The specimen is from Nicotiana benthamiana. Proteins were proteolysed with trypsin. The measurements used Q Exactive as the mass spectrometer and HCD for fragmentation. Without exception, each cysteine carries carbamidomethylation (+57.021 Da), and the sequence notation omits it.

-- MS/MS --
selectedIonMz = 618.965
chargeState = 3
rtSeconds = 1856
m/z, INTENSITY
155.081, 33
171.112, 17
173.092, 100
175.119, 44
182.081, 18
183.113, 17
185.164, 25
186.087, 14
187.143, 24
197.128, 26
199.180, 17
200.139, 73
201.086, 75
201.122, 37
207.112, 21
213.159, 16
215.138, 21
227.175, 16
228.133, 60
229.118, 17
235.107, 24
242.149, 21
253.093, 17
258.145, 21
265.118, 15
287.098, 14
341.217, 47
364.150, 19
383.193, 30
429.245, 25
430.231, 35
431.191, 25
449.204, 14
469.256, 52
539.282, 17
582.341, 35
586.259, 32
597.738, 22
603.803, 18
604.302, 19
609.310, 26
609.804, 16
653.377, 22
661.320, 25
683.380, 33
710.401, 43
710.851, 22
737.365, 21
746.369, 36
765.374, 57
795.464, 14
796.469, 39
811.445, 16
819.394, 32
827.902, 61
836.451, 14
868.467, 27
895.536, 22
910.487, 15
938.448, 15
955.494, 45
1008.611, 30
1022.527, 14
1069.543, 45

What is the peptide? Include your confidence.
1. AEYAVDHNSGTGAIFFR 99%

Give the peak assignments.
a2 173.092, y1 175.119, b2 201.086, internal GAI 242.149, b3 364.150, internal YAVD 449.204, y3 469.256, y4 582.341, y11(2+) 603.803, y11(2+) M+1 604.302, y5 653.377, y12(2+) 661.320, y6 710.401, y13(2+) 710.851, y14-H2O(2+) 737.365, y14(2+) 746.369, y7 811.445, y15-NH3(2+) 819.394, y15(2+) 827.902, y8 868.467, y9 955.494, y10 1069.543

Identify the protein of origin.
Protein TOC75-3, chloroplastic (LOC104228787, A0A1U7WM21, Nicotiana sylvestris), residues 789 to 805; number of other genes with the same peptide: 1.

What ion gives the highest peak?
That peak, m/z 173.092, is a2: the first 2 residues (AE), charge 1+, minus CO.

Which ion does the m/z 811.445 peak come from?
Ion: y7. m/z: 811.445. Corresponds to the last 7 residues (TGAIFFR), charge 1+.

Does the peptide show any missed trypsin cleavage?
No site was missed.